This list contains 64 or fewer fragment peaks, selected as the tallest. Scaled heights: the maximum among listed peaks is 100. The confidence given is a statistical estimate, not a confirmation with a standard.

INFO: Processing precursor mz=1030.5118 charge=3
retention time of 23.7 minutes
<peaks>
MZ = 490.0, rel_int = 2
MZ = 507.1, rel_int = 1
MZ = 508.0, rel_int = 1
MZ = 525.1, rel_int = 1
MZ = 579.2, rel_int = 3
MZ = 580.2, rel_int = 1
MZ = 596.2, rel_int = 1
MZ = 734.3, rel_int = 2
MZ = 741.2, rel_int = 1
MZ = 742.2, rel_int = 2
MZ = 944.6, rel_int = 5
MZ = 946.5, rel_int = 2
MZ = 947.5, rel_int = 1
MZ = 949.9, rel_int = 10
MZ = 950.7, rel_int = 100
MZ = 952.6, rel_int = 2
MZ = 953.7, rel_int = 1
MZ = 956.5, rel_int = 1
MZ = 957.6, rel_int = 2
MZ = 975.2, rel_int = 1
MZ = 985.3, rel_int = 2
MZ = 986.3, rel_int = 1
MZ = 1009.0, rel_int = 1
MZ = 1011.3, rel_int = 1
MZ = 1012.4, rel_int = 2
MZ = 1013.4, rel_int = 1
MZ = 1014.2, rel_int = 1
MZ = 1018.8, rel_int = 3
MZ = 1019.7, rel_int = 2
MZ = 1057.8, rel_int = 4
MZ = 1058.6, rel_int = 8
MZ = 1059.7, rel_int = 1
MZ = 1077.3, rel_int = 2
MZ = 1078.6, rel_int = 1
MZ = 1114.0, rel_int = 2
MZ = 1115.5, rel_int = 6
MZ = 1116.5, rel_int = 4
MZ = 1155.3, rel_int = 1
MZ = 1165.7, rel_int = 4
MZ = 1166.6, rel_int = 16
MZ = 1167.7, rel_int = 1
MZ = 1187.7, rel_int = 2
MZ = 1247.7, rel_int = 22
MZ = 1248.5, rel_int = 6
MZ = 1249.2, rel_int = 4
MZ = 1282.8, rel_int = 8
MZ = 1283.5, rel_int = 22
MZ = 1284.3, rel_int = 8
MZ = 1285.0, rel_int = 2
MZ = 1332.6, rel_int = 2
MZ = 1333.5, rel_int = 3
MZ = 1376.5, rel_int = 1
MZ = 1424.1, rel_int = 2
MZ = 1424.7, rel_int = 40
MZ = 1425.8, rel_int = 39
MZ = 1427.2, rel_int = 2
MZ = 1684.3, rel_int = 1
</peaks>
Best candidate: QIPSVAYTDPEVAWAGLTEEQC(cam)KAQGIK
Match confidence: 0.90
Molecular formula: C136H213N35O45S | Monoisotopic mass: 3088.5176 Da | Mass error: -1.3 ppm | Matched intensity: 55% | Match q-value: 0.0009 | Residues whose order the peaks leave open: Q1-I2, P3-A6, Y7-T8, D9-T18, E19-K28
Peak labels:
950.7  b18^2
1424.7  y26^2
1283.5  b12-NH3 or y23^2
1247.7  y22^2
1282.8  b12-H2O
1115.5  y20^2
579.2  b6-NH3
580.2  b6-NH3 iso1

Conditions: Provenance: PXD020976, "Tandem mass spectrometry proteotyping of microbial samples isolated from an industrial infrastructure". Enzyme used for proteolysis: trypsin. Source instrument: LTQ Orbitrap. Fragment tolerance: 0.5 m/z.